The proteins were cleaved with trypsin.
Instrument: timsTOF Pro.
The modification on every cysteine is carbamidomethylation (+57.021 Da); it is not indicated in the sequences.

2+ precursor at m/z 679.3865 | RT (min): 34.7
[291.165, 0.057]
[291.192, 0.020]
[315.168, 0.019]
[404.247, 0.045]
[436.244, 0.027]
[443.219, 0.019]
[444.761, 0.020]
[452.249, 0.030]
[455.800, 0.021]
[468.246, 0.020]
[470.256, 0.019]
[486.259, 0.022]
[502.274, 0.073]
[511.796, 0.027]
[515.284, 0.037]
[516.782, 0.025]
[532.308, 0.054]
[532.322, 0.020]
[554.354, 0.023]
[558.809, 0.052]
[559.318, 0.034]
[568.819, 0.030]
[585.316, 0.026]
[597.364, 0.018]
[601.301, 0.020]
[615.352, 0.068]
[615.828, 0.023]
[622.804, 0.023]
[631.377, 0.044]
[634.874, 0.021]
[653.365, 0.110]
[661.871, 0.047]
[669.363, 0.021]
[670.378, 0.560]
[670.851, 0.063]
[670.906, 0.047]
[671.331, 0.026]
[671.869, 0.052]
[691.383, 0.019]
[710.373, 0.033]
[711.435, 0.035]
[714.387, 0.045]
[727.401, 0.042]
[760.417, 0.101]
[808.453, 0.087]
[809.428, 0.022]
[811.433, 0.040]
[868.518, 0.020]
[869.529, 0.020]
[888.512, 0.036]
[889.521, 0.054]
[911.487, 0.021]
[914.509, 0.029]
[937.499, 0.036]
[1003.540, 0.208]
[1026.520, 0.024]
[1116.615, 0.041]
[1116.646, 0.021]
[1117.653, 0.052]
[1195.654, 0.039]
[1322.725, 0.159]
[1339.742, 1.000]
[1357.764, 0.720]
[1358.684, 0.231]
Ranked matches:
* QLLDKEVQLSGK (0.99)
Modified residues: none
Molecular formula: C59H104N16O20
Calculated mass: 1356.7613 Da
Precursor error: -2.1 ppm
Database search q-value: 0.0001
Measured neutral mass: 1356.758 Da
Fragment assignments: y(3) (291.165) | y(4) (404.247) | y(8)-NH3(2+) (436.244) | y(8)(2+) (444.761) | b(4)-H2O (452.249) | b(4) (470.256) | y(9)(2+) (502.274) | y(5)-NH3 (515.284) | y(5) (532.308) | y(10)(2+) (558.809) | b(10)-H2O(2+) (568.819) | y(11)(2+) (615.352) | y(6) (631.377) | p-H2O(2+) (670.378) | b(6)-NH3 (710.373) | b(6) (727.401) | y(7) (760.417) | b(7)-H2O (808.453) | b(7)-NH3 (809.428) | y(8) (888.512) | b(8)-NH3 (937.499) | y(9) (1003.540) | y(10) (1116.615) | p (1357.764)